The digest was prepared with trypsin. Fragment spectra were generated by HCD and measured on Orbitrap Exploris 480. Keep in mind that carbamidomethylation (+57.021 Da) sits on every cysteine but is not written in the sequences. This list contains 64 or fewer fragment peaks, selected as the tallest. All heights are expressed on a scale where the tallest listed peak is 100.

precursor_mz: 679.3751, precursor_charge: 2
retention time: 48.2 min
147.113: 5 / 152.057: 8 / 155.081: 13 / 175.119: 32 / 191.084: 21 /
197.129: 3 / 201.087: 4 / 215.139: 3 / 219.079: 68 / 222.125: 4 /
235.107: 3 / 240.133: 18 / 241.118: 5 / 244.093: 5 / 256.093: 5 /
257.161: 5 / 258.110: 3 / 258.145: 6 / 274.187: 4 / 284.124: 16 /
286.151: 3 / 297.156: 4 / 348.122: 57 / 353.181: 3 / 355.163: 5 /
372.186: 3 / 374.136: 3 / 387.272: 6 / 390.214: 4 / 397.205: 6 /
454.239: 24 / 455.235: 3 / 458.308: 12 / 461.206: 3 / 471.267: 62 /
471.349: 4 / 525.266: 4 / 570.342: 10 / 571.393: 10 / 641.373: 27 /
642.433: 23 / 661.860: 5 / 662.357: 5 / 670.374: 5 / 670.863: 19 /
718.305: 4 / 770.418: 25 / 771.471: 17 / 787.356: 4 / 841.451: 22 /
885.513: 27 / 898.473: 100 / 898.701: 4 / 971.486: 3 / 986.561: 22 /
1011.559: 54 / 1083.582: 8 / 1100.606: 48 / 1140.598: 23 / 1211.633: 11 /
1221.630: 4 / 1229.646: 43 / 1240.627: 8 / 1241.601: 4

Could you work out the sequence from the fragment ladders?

The precursor sits at m/z 679.3751 with charge 2+, so the neutral mass is 1356.736 Da.

y ladder as read from the C-terminus, with water plus a proton (19.018) as the base:
y1 175.119: +156.101 = R
y2 274.187: +99.068 = V
y3 387.272: +113.085 = L/I
y4 458.308: +71.036 = A
y5 571.393: +113.085 = L/I
y6 642.433: +71.040 = A
y7 771.471: +129.038 = E
y8 885.513: +114.042 = N
y9 986.561: +101.048 = T
y10 1100.606: +114.045 = N
y11 1229.646: +129.040 = E
Whole peptide (MH+) minus the last y ion: 128.10 = K

b series, N-terminal residue first, counted from a proton (1.007):
b2 258.145: +257.138 = possibly E + K, or R + T (order not shown)
b3 372.186: +114.041 = N
b(n) 787.356: +415.170 = unidentified residues
b(n) 971.486: +184.130 = possibly A + L/I (order not shown)
From the final b ion to the whole peptide (MH+ minus water): 368.25 = unidentified residues

Spectrum assigned to KENTNEALALVR (calc. 1356.736 Da). Caveat: nothing in these steps tells L from I.

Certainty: 99%
Explained peaks: 175.119 [y1] | 240.133 [b2-H2O] | 241.118 [b2-NH3] | 257.161 [y2-NH3] | 258.145 [b2] | 274.187 [y2] | 355.163 [b3-NH3] | 372.186 [b3] | 387.272 [y3] | 458.308 [y4] | 571.393 [y5] | 642.433 [y6] | 670.374 [precursor-H2O++] | 670.863 [precursor-NH3++] | 771.471 [y7] | 787.356 [b7] | 885.513 [y8] | 971.486 [b9] | 986.561 [y9] | 1083.582 [y10-NH3] | 1100.606 [y10] | 1211.633 [y11-H2O] | 1229.646 [y11]
Probable co-eluting peptide: M[Oxidation]AELGAEAVPAQR [z=2] - 219.079 [b2] | 348.122 [b3] | 461.206 [b4] | 471.267 [y4] | 641.373 [y6] | 718.305 [b7] | 770.418 [y7] | 841.451 [y8] | 898.473 [y9] | 1011.559 [y10] | 1140.598 [y11]